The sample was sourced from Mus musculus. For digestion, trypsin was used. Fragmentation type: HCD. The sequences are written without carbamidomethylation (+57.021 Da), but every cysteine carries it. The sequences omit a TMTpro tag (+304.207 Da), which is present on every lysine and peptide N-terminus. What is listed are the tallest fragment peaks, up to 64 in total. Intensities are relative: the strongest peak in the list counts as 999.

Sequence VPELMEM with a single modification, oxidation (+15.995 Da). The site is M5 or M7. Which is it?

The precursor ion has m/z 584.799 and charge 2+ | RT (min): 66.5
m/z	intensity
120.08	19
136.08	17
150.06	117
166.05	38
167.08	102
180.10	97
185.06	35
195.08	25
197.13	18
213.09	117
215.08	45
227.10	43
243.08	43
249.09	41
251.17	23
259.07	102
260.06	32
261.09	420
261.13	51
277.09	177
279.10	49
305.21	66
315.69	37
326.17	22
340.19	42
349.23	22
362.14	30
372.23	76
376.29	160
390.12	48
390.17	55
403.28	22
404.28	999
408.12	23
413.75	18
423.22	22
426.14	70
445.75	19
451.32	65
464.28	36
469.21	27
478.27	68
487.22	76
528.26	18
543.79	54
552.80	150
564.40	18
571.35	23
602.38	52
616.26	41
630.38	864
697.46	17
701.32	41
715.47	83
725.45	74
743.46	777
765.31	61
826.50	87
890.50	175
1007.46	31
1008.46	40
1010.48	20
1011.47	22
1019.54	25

The fragment evidence, y1 at 150.06, y2 at 279.10 and b5 at 890.50, agrees with M5 but not with M7. Modified at M5: VPELM[Oxidation]EM.

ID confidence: high
Assigned peaks:
  150.06 y1 +M
  279.10 y2 +E
  426.14 y3 +M[Oxidation]
  765.31 y6 +PEL
  404.28 b1 +V
  630.38 b3 +PE
  743.46 b4 +L
  890.50 b5 +M[Oxidation]
  1019.54 b6 +E
  261.09 y2-H2O
  362.14 y3-CH4SO
  408.12 y3-H2O
  701.32 y6-CH4SO
  725.45 b4-H2O
  826.50 b5-CH4SO
  376.29 a1
  602.38 a3
  715.47 a4
  552.80 p-CH4SO^2
  227.10 internal PE
  249.09 internal M[Oxidation]E-CO
  259.07 internal M[Oxidation]E-H2O
  261.13 internal LM[Oxidation]
  277.09 internal M[Oxidation]E
  340.19 internal PEL
  390.17 internal ELM[Oxidation]
  487.22 internal PELM[Oxidation]
  616.26 internal PELM[Oxidation]E
  305.21 intact tag